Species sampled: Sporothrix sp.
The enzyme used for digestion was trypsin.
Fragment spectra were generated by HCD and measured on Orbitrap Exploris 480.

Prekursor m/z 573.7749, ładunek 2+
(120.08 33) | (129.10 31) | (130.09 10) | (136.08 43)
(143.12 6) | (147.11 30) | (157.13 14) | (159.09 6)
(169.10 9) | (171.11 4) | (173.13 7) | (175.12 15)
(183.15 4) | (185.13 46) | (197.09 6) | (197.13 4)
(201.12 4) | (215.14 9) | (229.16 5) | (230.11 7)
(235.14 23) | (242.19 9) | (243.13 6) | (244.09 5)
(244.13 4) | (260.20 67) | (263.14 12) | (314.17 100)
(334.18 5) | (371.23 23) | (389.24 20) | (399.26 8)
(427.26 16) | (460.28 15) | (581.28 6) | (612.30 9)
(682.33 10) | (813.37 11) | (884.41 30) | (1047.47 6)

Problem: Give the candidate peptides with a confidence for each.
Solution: {"VYAMTGWYR": 0.99}

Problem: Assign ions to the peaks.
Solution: immonium Y = 136.08; immonium W = 159.09; y1 = 175.12; a2 = 235.14; b2 = 263.14; b3 = 334.18; y4 = 581.28; y5 = 682.33; y6 = 813.37; y7 = 884.41; y8 = 1047.47

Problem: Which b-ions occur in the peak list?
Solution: b2 and b3.

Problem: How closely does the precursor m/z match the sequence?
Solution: The deviation from the calculated m/z of 573.7737 is +2.1 ppm.